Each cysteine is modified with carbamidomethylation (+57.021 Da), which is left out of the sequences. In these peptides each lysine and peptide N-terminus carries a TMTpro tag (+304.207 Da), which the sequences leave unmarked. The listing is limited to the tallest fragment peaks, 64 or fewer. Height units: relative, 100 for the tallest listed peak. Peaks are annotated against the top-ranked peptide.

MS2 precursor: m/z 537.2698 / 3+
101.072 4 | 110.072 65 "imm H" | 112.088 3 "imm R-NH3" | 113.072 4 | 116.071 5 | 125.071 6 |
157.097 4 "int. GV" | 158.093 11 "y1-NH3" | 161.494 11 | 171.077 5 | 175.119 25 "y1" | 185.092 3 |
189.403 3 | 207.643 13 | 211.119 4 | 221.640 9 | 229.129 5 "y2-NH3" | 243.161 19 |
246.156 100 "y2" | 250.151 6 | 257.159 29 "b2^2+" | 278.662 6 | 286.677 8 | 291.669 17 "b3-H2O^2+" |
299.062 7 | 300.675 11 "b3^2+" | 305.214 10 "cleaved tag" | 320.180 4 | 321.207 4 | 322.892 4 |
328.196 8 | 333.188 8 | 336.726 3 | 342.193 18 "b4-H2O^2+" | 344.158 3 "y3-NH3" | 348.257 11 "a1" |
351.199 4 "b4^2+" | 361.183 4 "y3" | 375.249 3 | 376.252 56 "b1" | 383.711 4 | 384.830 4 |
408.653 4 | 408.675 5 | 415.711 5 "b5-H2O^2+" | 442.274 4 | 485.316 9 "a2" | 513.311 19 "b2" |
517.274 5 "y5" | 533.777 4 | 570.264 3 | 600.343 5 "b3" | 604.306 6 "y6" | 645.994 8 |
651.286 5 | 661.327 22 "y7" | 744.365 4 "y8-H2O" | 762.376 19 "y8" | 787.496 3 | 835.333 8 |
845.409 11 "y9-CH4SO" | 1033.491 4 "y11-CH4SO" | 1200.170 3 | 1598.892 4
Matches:
- AHSTM(+15.99)TGSGVDAR: 99%
Molecular formula: C58[13C]7H109N19[15N]2O24S; Calculated mass: 1608.7851 Da; Precursor error: +1.6 ppm; Intensity explained: 70%; Cleavages seen: 11 of 12; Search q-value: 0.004; Protein match: Autophagy-related protein 9A (ATG9A, Q7Z3C6); Organism: Homo sapiens; Observed mass: 1608.788 Da; Order taken from the database: G9-V10

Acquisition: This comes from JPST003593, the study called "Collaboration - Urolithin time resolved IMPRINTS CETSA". The analysed material came from Homo sapiens. Conditions of this sample: strain: HEK293; material: cells; fraction: 2. Protein cleavage by trypsin. MS/MS on Q Exactive, fragmentation by HCD.